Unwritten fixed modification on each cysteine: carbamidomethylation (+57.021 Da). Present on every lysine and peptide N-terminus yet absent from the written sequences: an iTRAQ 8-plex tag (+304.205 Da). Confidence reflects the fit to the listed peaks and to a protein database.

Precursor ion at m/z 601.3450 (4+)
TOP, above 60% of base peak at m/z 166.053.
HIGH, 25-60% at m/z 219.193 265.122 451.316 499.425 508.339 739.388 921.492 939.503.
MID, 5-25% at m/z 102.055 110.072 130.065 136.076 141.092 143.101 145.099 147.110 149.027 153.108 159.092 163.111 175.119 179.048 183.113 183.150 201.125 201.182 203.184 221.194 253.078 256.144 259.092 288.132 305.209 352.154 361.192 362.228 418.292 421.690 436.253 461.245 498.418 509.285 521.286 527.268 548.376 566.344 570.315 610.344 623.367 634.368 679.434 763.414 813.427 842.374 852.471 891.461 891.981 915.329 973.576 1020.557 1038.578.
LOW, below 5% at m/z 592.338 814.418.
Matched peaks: Imm-E at 102.055, Imm-H at 110.072, y1 at 451.316, y2 at 508.339, b2 at 521.286, b3 at 634.368, b4 at 763.414, b11++ at 813.427, b13++ at 891.461, b14-NH3++ at 939.503
Call: SELEEQQLHLNVGLGK, probability 90%
Molecular formula: C91[13C]14H176N28[15N]2O33
Theoretical neutral mass: 2401.3426 Da
Intensity explained: 19%
Backbone bonds with an ion: 7 of 15
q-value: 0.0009
Source protein: Dynein heavy chain, cytoplasmic (C7M84_025389, A0A3R7PSP3)
Location: 3168-3183
Precursor neutral mass: 2401.351 Da

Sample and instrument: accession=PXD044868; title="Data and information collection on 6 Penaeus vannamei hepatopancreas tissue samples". Sample organism: Penaeus vannamei. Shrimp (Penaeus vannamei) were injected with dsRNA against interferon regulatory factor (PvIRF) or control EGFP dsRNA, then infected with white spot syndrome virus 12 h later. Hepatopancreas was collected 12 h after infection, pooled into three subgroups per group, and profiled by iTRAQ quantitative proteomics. Conditions of this sample: material: hepatopancreas; treatment: white spot syndrome virus infection; time: 12 h post infection. Protein digestion was performed with trypsin. Acquisition was done on Q Exactive HF.